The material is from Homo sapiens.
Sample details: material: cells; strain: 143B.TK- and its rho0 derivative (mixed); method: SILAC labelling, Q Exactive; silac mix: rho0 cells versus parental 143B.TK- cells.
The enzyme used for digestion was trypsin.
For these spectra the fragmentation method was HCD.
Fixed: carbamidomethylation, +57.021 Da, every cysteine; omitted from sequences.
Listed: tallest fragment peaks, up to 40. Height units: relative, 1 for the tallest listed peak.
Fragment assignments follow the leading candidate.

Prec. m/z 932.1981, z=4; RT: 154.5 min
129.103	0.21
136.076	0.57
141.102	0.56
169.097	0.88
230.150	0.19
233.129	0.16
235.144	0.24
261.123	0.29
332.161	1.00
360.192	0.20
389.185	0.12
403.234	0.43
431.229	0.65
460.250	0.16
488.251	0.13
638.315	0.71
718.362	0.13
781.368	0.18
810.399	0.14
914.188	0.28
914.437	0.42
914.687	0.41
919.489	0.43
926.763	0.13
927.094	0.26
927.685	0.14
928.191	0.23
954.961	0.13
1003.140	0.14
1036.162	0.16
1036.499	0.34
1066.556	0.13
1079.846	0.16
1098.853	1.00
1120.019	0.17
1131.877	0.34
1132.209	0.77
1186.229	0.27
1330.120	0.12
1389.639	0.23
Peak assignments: b3 332.161; y30^3+ 1098.853; b2 169.097; y31^3+ 13C 1132.209; y6 638.315; b4 431.229; Imm-Y 136.076; a2 141.102; a4 403.234; y9 919.489; y33^4+ 13C 914.437; y33^4+ 13C2 914.687; y28^3+ 13C 1036.499; y31^3+ 1131.877; internal PY 261.123; y33^4+ 914.188; y32^3+ 1186.229; y25^3+ 13C 927.094; y25^2+ 1389.639; y1-18 129.103; internal PYV 360.192; internal TK 230.150; y14^2+ 781.368; y20^2+ 1120.019; y9^2+ 460.250; y29^3+ 1079.846; internal PY-28 233.129; y28^3+ 1036.162; prec-17^4+ 927.685; y27^3+ 1003.140; b7 718.362; b5 488.251; y10 1066.556; y17^2+ 954.961; y25^3+ 926.763; b24^2+ 1330.120; internal GMVT 389.185
Proposed peptides:
1. APYVGMVTKPANEQSQDFSIHNEDFPALPGSSYK with an M+1 precursor 0.90
Modifications: none; Theoretical neutral mass: 3723.7515 Da; Intensity explained: 95%; Bonds covered: 14 of 33; Protein match: CCR4-NOT transcription complex subunit 2 (CNOT2, Q9NZN8); Protein positions: 256-289; Measured neutral mass: 3724.763 Da (M+1 peak)